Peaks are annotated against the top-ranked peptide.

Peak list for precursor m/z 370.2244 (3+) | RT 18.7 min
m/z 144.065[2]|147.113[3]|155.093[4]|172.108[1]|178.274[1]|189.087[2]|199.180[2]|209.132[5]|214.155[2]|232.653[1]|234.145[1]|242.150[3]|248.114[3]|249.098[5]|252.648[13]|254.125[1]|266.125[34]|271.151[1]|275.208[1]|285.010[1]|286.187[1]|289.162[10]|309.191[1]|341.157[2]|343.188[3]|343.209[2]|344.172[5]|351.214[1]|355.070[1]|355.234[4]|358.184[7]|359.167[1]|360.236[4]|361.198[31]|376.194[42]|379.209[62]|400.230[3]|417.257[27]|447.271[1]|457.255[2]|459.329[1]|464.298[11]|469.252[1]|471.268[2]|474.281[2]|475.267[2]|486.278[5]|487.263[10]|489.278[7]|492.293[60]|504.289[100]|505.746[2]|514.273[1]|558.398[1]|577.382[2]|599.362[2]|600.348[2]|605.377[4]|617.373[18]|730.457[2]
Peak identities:
147.113 → y1
172.108 → y3-NH3 2+
209.132 → y4 2+
214.155 → int QL-CO
242.150 → int QL
248.114 → b2-H2O
249.098 → b2-NH3
252.648 → y5 2+
266.125 → b2
271.151 → int GGR
286.187 → y2-NH3
309.191 → y6 2+
343.209 → y3-NH3
351.214 → a3
355.234 → int QLL
358.184 → int SGGR
360.236 → y3
361.198 → b3-H2O
379.209 → b3
400.230 → y4-NH3
417.257 → y4
464.298 → a4
474.281 → b4-H2O
475.267 → b4-NH3
486.278 → y5-H2O
487.263 → y5-NH3
492.293 → b4
504.289 → y5
577.382 → a5
599.362 → y6-H2O
600.348 → y6-NH3
605.377 → b5
617.373 → y6
730.457 → y7
ID: HQLLISGGRK [0.99]
Mods: none
Chemical formula: C48H85N17O13
Monoisotopic mass: 1107.6513 Da
Precursor error: +0.1 ppm
Matched intensity: 82%
Bonds covered: 7 of 9
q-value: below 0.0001
Residues whose order the peaks leave open: H1-Q2, G8-R9

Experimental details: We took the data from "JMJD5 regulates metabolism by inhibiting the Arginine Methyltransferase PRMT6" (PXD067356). Organisms in this study: Homo sapiens and Mus musculus. Experimental condition: genotype: JMJD5 catalytically dead mutant. Protein digestion was performed with trypsin. Peptides were fragmented with HCD and the spectra were recorded on Orbitrap Fusion Lumos.